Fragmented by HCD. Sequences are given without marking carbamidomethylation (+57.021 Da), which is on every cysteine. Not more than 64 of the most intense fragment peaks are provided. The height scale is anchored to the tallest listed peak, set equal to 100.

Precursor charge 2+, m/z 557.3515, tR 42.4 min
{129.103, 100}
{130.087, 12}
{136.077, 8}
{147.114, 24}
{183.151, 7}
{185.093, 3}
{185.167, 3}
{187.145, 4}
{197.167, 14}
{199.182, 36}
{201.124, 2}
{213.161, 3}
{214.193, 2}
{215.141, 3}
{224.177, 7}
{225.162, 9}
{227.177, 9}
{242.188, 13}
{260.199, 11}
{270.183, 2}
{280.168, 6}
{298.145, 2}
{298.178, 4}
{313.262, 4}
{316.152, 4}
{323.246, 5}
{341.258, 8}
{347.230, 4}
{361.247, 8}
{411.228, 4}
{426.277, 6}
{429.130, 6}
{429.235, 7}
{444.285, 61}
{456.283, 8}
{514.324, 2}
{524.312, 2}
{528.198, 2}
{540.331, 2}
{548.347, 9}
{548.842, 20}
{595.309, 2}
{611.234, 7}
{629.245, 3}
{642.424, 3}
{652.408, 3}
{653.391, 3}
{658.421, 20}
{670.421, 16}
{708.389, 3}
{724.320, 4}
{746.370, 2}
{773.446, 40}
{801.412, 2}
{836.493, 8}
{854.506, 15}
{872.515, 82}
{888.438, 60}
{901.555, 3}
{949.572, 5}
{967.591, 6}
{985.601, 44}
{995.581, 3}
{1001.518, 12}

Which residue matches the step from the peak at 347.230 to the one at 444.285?
The separation is 97.055, consistent with proline (P) at residue mass 97.053.

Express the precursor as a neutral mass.
That works out to 1112.688 Da: (m/z − 1.00728) × 2.

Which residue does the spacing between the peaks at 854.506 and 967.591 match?
The difference is 113.085, which corresponds to leucine or isoleucine (L/I), residue mass 113.084.

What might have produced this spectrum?
KLVDTLPSIK
Estimated confidence: very high

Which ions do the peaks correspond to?
y1 (147.114); y2 (260.199); y3 (347.230); y4 (444.285); y6 (658.421); y7 (773.446); y8 (872.515); y9 (985.601); b2 (242.188); b3 (341.258); b4 (456.283); b6 (670.421); b8 (854.506); b9 (967.591); y1-H2O (129.103); y1-NH3 (130.087); y4-H2O (426.277); y5-H2O 2+ (270.183); b2-H2O (224.177); b2-NH3 (225.162); b3-H2O (323.246); b6-H2O (652.408); b6-NH3 (653.391); b8-H2O (836.493); b9-H2O (949.572); a2 (214.193); a3 (313.262); a6 (642.424); precursor-H2O 2+ (548.347); precursor-NH3 2+ (548.842); internal PS (185.093); internal LV-CO (185.167); internal TL-CO (187.145); internal SI (201.124); internal LV (213.161); internal TL (215.141); internal LPS-H2O (280.168); internal VDT-H2O (298.145); internal LPS (298.178); internal VDT (316.152); internal LVDT (429.235)

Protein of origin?
Carbonic anhydrase 5B, mitochondrial (CA5B, Q9Y2D0), residues 195 to 204.